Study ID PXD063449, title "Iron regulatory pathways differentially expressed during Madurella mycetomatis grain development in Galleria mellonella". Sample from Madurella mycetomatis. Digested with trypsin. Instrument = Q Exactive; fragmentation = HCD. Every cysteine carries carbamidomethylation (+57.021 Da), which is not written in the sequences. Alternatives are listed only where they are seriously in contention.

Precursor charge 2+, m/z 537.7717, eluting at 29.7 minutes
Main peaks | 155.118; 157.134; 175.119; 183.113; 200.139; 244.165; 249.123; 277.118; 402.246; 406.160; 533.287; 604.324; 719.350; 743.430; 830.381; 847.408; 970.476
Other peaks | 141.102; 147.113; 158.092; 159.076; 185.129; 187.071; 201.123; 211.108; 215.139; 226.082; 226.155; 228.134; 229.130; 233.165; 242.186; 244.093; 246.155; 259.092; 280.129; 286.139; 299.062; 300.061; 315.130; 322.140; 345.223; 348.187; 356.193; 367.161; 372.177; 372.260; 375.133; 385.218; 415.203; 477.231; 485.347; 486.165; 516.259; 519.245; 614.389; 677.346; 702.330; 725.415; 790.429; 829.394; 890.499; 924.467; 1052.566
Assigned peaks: {"158.092": "y1-NH3", "159.076": "int. DA-CO", "175.119": "y1", "187.071": "int. DA", "200.139": "a2", "211.108": "b2-NH3", "228.134": "b2", "229.130": "y2-NH3", "244.093": "int. QD", "246.155": "y2", "315.130": "int. QDA", "345.223": "y3", "356.193": "b3", "375.133": "int. DAMG", "385.218": "y4-NH3", "402.246": "y4", "415.203": "y8-H2O++", "516.259": "y5-NH3", "533.287": "y5", "604.324": "y6", "702.330": "y7-NH3", "719.350": "y7", "829.394": "b8", "830.381": "y8-NH3", "847.408": "y8"}
Leading candidate: NLQDAMGVAR
ID confidence: 99%
Mods: none
Intensity explained: 51%
Protein match: T-complex protein 1 subunit gamma (MMYC01_209665, A0A175VQT4)
Residues: 390-399
Protein's organism: Madurella mycetomatis
Measured neutral mass: 1073.529 Da
Residues the ladder does not order: N1-L2